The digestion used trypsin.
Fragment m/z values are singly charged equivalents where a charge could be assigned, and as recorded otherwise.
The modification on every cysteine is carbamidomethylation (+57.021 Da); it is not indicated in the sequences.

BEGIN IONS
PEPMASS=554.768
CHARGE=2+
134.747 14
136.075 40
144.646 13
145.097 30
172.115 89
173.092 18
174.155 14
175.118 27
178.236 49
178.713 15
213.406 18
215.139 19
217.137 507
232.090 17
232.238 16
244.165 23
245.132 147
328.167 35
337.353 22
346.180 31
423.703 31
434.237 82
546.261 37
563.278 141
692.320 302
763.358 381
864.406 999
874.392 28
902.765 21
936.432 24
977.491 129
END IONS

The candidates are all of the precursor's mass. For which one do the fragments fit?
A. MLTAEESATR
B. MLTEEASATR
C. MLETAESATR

Candidate A. Matched fragment ions of the b and y series: 10 for A, 7 for B and 7 for C.

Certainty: near certain, 99%
Identified fragments: y1 = 175.118, y4 = 434.237, y5 = 563.278, y6 = 692.320, y7 = 763.358, y8 = 864.406, y9 = 977.491, b2 = 245.132, b3 = 346.180, b5 = 546.261, y8-H2O++ = 423.703, b3-H2O = 328.167, a2 = 217.137, int. TA-CO = 145.097, int. TA = 173.092, int. LT = 215.139